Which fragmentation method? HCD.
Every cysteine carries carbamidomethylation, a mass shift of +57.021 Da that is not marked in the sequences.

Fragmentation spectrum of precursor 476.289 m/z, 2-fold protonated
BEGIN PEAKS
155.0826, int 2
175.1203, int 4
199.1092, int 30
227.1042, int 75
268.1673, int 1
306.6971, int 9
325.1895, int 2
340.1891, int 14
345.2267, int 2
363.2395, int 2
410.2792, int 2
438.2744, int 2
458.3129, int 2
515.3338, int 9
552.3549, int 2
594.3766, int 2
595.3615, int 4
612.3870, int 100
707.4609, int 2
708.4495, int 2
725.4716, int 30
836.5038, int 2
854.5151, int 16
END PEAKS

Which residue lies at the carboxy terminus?
R, arginine.

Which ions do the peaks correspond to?
- 155.0826: internal PG
- 175.1203: y(1)
- 199.1092: a(2)
- 227.1042: b(2)
- 268.1673: internal LPG
- 306.6971: y(6)^2
- 325.1895: internal PGLG
- 340.1891: b(3)
- 345.2267: y(3)
- 363.2395: y(7)^2
- 438.2744: internal PGLGL
- 458.3129: y(4)
- 515.3338: y(5)
- 595.3615: y(6)-17
- 612.3870: y(6)
- 708.4495: y(7)-17
- 725.4716: y(7)
- 836.5038: y(8)-18
- 854.5151: y(8)

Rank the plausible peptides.
PELPGLGLR (high)